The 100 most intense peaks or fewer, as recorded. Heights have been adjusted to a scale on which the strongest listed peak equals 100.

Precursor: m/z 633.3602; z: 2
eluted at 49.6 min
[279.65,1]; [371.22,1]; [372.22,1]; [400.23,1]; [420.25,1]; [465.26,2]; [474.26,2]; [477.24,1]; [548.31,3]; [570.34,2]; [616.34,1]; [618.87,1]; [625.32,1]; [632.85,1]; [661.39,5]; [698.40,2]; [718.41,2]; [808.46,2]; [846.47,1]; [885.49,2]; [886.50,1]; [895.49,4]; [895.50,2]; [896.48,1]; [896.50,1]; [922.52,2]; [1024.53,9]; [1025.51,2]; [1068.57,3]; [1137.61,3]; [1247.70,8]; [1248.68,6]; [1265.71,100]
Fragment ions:
mz,ion
371.22,b3
420.25,y4
465.26,b8-H2O^2
474.26,b8^2
477.24,internal LESF
548.31,y5
661.39,y6
718.41,b6
808.46,y7
846.47,b7
895.49,y8
896.50,y8 M+1
1024.53,y9
1137.61,y10
1265.71,p
Peptide candidates:
1. KLESFIQTATK - 0.99
Modified residues: none
Theoretical neutral mass: 1264.7027 Da
Precursor mass error: +2.5 ppm
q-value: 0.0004
Precursor neutral mass: 1264.706 Da
Residues the ladder does not order: A9-K11

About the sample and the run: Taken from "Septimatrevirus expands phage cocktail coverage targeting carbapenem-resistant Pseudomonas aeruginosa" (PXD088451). Protein digestion was performed with trypsin. Instrument = timsTOF HT.